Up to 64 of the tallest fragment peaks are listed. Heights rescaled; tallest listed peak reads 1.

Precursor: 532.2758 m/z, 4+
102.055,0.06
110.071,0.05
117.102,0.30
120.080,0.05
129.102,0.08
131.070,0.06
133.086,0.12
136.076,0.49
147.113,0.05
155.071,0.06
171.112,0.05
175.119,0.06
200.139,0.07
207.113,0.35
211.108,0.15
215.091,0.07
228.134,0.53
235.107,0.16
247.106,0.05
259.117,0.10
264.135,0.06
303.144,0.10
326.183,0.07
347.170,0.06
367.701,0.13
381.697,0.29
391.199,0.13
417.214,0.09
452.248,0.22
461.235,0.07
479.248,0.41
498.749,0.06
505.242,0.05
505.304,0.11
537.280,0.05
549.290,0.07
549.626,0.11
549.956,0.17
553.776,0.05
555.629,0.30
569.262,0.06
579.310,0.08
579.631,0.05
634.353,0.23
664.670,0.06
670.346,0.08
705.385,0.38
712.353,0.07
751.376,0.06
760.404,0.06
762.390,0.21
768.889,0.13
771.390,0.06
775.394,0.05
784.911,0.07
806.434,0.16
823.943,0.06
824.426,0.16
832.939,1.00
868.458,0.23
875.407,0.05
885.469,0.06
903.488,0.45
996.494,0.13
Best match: VQYAPERPGPQPTAETTRQ (40%)
Observed mass: 2125.074 Da
Marked peaks:
- 102.055: imm(E)
- 136.076: imm(Y)
- 200.139: a2
- 211.108: b2-NH3
- 228.134: b2
- 391.199: b3
- 775.394: y14-H2O(2+)

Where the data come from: The sample was prepared from Homo sapiens. The peptide ions were fragmented by HCD.